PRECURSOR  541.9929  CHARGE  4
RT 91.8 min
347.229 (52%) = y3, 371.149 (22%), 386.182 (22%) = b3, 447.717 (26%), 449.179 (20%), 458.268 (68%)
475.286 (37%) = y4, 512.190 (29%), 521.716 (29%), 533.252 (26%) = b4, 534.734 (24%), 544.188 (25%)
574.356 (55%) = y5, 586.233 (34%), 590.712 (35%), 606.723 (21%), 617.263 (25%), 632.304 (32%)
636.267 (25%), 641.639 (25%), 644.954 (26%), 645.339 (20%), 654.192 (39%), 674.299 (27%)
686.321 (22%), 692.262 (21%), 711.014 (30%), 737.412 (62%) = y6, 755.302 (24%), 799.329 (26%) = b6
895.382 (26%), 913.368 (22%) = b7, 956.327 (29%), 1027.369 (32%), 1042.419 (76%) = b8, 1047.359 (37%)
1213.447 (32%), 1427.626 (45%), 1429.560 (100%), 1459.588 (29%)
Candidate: QAWFIENEEQEYVQTVK with an aluminium ion in place of three protons (+23.958 Da); the site is not settled
Certainty: 90%
Taxon: Homo sapiens | Observed mass: 2163.942 Da

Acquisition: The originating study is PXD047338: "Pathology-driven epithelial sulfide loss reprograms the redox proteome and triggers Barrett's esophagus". The sample was sourced from Homo sapiens. Conditions of this sample: material: esophageal biopsy. The protease used was trypsin. Acquisition was done on timsTOF Pro 2.